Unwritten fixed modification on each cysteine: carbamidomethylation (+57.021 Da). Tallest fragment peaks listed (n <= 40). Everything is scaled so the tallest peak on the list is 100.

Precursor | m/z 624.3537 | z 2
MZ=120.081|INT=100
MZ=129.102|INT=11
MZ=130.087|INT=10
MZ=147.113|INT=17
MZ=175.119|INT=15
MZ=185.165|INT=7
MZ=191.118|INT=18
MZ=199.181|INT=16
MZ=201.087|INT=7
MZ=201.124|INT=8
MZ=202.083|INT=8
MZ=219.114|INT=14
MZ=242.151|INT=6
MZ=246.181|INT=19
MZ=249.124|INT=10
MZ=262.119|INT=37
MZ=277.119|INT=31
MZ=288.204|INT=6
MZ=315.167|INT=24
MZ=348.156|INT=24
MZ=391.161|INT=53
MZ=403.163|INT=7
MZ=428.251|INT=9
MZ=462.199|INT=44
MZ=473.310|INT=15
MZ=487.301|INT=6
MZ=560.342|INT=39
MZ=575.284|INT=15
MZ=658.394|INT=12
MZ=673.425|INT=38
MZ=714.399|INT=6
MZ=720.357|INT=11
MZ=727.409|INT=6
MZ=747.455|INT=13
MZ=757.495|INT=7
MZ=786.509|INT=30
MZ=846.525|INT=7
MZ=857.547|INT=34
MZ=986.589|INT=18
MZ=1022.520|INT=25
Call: [Carbamyl]-AFEALLSNIVK
Confidence: very high, 99%
Formula: C57H94N14O17; Calculated mass: 1246.6921 Da; Precursor error: +0.6 ppm; Explained intensity: 77%; Bonds covered: 8 of 10; Source protein: Fibronectin type-III domain-containing protein 3A (FNDC3A, Q9Y2H6); Position in protein: 261-271; Organism: Homo sapiens; Neutral mass: 1246.693 Da; Stretches of unproven order: A1-F2, N8-I9
Peak labels:
- 120.08: immonium F
- 129.10: y1-H2O
- 130.09: y1-NH3
- 147.11: y1
- 201.09: internal EA
- 201.12: internal LS
- 202.08: internal SN
- 246.18: y2
- 249.12: internal FE-CO
- 262.12: b2
- 277.12: internal FE
- 315.17: internal LSN
- 348.16: internal FEA
- 391.16: b3
- 428.25: internal LLSN
- 462.20: b4
- 473.31: y4
- 560.34: y5
- 575.28: b5
- 673.43: y6
- 786.51: y7
- 857.55: y8
- 986.59: y9

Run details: The sample comes from Homo sapiens. Recorded for this sample: run type: fraction series; strain: HEK293; material: cells; dose: 250 µg peptide; fraction: 02. For digestion, trypsin was used. Fragmentation = HCD.